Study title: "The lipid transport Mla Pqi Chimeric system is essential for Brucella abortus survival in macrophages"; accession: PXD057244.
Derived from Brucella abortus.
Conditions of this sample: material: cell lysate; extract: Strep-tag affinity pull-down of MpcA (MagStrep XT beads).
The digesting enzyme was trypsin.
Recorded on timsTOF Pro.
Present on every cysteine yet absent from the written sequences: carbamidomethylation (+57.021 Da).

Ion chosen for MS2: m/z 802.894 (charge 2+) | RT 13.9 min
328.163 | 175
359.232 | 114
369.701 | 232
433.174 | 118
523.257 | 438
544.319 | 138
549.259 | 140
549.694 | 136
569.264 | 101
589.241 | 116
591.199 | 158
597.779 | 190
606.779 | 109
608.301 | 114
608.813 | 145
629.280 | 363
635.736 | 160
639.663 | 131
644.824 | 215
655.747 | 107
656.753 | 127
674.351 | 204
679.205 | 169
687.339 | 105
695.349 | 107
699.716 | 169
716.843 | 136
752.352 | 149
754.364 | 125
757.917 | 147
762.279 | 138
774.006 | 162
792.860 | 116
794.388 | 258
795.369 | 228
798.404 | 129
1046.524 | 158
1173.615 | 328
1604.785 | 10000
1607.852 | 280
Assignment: TNTDKQNQMANAIR, probability 90%
Modifications: none
Theoretical neutral mass: 1603.7737 Da
Bond coverage: 4 of 13
Protein: Transketolase (tkt, Q57BF3)
Location: 2-15
Neutral mass: 1603.773 Da
Annotated peaks:
1604.785,p
1173.615,y_10
644.824,y_11++
544.319,y_5
695.349,y_12++